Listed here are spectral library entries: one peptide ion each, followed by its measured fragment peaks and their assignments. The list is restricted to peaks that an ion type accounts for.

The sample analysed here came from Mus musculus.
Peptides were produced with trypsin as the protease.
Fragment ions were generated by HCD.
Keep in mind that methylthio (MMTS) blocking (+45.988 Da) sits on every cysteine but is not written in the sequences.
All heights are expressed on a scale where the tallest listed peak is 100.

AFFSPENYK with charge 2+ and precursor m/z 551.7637
[147.113,19] y1
[191.118,99] a2
[219.113,57] b2
[325.662,17] y5^2
[366.182,10] b3
[424.218,15] y3
[650.314,79] y5
[737.345,73] y6
[884.415,100] y7
Estimated confidence: confident

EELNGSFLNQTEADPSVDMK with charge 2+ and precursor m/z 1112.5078
[147.113,3] y1
[213.086,3] internal DP
[228.134,3] internal LN
[243.109,3] internal NQ
[259.092,12] b2
[278.153,13] y2
[285.156,2] internal LNG
[372.181,2] b3
[393.181,16] y3
[399.186,18] internal DPSV
[492.248,5] y4
[525.229,9] b5-18
[530.226,5] internal PSVDM
[579.281,3] y5
[612.264,3] b6-18
[658.324,4] y6-18
[676.332,100] y6
[759.332,3] b7-18
[791.362,14] y7
[862.399,10] y8
[991.440,5] y9
[1092.499,8] y10
[1203.526,5] y11-17
[1317.557,8] y12-17
[1334.586,14] y12
[1447.672,10] y13
[1594.741,3] y14
Estimated confidence: confident

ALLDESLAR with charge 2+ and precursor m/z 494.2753
[84.045,6] immonium E-18
[86.097,100] immonium L/I
[102.055,4] immonium E
[157.134,49] a2
[175.119,21] y1
[185.129,27] b2
[446.273,8] y4
[575.315,18] y5
[690.342,31] y6
[803.425,30] y7
Estimated confidence: confident